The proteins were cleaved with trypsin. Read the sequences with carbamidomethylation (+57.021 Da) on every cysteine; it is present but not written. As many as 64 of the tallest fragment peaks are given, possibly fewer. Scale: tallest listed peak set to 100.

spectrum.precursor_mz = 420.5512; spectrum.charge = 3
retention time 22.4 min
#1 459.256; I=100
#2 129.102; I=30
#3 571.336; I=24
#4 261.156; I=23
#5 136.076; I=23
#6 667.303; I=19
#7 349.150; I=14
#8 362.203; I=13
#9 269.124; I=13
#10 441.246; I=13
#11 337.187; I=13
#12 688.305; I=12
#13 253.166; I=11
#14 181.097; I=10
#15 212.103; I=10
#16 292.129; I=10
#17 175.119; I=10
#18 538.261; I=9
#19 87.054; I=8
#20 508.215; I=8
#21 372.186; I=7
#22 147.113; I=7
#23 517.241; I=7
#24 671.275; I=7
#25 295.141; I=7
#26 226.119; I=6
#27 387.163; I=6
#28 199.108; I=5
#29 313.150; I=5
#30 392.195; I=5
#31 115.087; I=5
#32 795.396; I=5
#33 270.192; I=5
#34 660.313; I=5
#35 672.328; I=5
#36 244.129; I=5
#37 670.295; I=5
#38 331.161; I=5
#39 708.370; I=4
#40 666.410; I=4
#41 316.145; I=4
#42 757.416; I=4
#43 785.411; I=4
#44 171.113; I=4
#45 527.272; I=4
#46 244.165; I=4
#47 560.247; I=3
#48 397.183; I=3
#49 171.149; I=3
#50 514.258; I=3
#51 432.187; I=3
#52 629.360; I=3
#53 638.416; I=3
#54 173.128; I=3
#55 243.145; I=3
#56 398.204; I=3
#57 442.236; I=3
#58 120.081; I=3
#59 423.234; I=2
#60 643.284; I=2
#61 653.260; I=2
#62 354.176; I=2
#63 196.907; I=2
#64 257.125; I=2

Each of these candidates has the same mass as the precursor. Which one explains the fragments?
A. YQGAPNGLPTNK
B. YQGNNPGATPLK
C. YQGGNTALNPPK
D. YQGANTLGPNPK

Option: A; peptide: YQGAPNGLPTNK.

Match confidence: 99%
Assigned peaks: 147.11: y1+, 261.16: y2+, 362.20: y3+, 459.26: y4+, 629.36: y6+, 292.13: b2+, 349.15: b3+, 517.24: b5+, 688.31: b7+, 129.10: y1-H2O+, 243.15: y2-H2O+, 244.13: y2-NH3+, 441.25: y4-H2O+, 670.30: b7-H2O+, 671.28: b7-NH3+, 660.31: a7+, 171.11: int GL, 181.10: int PT-H2O, 199.11: int PT, 212.10: int PN, 226.12: int GAP, 257.13: int QGA, 269.12: int PNG, 295.14: int PTN-H2O, 313.15: int PTN, 354.18: int QGAP, 87.05: imm N, 136.08: imm Y